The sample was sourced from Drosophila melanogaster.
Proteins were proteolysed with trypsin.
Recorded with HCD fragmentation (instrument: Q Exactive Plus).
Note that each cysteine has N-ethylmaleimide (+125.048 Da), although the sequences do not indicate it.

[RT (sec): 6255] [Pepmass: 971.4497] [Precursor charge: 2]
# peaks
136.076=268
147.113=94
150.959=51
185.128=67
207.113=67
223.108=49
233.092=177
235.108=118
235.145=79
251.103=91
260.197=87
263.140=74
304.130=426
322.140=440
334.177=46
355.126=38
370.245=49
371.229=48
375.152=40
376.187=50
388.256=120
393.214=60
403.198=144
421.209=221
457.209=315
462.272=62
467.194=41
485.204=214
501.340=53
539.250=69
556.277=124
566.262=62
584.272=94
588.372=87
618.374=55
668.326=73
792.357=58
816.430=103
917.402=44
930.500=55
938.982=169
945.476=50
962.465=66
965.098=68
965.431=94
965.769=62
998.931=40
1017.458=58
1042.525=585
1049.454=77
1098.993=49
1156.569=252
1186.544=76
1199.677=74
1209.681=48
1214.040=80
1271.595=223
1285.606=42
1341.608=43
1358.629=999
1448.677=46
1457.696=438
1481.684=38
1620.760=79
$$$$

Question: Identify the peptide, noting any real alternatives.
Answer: YSAYVSDNPECSIQLK (prob. 99%)

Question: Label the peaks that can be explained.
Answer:
147.113 → y1+
260.197 → y2+
388.256 → y3+
501.340 → y4+
588.372 → y5+
816.430 → y6+
945.476 → y7+
1042.525 → y8+
1156.569 → y9+
1271.595 → y10+
1358.629 → y11+
1457.696 → y12+
1620.760 → y13+
251.103 → b2+
322.140 → b3+
485.204 → b4+
584.272 → b5+
370.245 → y3-H2O+
371.229 → y3-NH3+
1341.608 → y11-NH3+
233.092 → b2-H2O+
304.130 → b3-H2O+
467.194 → b4-H2O+
566.262 → b5-H2O+
223.108 → a2+
457.209 → a4+
556.277 → a5+
207.113 → AY-CO internal
235.108 → AY internal
235.145 → YV-CO internal
263.140 → YV internal
334.177 → AYV internal
421.209 → SAYV internal
136.076 → immonium Y

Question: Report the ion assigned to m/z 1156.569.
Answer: The peak at m/z 1156.569 is y9+: the last 9 residues (NPECSIQLK), charge 1+.

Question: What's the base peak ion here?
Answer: m/z 1358.629 corresponds to y11+, i.e. the last 11 residues (SDNPECSIQLK), charge 1+.